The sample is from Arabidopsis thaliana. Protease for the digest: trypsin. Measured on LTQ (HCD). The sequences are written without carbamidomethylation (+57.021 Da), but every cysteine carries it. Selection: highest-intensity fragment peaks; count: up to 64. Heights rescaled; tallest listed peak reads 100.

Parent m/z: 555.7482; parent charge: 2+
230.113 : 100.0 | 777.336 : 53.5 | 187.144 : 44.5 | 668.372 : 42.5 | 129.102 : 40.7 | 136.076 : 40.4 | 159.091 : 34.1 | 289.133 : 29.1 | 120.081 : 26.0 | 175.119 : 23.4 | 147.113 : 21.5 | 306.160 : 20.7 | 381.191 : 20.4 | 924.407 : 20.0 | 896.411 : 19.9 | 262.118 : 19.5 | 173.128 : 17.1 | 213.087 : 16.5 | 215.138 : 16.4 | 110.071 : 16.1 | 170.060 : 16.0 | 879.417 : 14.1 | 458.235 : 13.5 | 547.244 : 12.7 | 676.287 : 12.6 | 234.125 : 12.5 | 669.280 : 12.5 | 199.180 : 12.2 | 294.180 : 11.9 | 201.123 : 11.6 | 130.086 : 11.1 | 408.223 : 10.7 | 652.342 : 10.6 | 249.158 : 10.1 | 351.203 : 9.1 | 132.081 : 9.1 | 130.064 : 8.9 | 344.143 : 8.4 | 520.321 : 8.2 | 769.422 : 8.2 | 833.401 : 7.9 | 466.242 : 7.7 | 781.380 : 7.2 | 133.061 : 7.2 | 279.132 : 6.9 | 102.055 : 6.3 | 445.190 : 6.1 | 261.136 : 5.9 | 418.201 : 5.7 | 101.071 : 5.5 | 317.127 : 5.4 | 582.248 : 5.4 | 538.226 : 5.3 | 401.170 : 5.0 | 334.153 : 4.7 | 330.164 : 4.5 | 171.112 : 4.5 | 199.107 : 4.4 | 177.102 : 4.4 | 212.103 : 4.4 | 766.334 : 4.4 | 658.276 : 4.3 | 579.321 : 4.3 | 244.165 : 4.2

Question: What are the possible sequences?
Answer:
  WFTEENER - 0.99

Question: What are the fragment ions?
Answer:
102.055 imm(E)
120.081 imm(F)
159.091 imm(W)
175.119 y1
306.160 a2
334.153 b2
401.170 y3-NH3
418.201 y3
547.244 y4
658.276 y5-H2O
676.287 y5
777.336 y6
924.407 y7